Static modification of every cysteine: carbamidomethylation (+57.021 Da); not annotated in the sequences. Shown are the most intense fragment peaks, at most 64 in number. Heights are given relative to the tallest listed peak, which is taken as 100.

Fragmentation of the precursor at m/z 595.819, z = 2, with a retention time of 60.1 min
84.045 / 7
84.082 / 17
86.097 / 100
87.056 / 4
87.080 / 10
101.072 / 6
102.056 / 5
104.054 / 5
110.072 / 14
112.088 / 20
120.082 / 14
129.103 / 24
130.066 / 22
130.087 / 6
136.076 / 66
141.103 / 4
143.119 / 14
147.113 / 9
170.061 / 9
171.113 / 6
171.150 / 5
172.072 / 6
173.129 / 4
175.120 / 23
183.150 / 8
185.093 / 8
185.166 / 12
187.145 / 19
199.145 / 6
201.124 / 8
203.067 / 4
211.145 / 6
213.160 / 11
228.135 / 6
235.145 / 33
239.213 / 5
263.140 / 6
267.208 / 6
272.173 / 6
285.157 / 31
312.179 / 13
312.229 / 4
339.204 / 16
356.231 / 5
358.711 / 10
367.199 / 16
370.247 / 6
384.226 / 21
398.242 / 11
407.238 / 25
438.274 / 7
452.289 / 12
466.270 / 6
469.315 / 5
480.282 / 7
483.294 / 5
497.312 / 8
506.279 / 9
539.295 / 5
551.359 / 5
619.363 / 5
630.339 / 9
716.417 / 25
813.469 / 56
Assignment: VYDPPIMLSR, high, 99%
Chemical formula: C54H87N13O15S; Monoisotopic mass: 1189.6165 Da; Cleavages seen: 6 of 9; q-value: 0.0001; Precursor neutral mass: 1189.623 Da; Residues the ladder does not order: V1-Y2, M7-S9
Interpreted peaks: imm(L/I) 86.10, imm(M) 104.05, imm(R-NH3) 112.09, imm(Y) 136.08, int LS-CO 173.13, y1 175.12, int PI-CO 183.15, int LS 201.12, int PI 211.15, a2 235.15, b2 263.14, y6^2 358.71, y7^2 407.24, y4 506.28, y5 619.36, y6 716.42, y7 813.47

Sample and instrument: The study's record names Candidatus Kuenenia stuttgartensis and Candidatus Brocadia sapporoensis. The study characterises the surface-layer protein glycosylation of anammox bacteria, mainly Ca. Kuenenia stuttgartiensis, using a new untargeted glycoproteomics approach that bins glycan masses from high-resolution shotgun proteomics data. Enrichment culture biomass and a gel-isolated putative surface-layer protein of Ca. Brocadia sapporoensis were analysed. Experimental condition: material: enrichment culture biomass. Digestion was done with trypsin. Mass spectrometer: Q Exactive. Fragmentation method: HCD.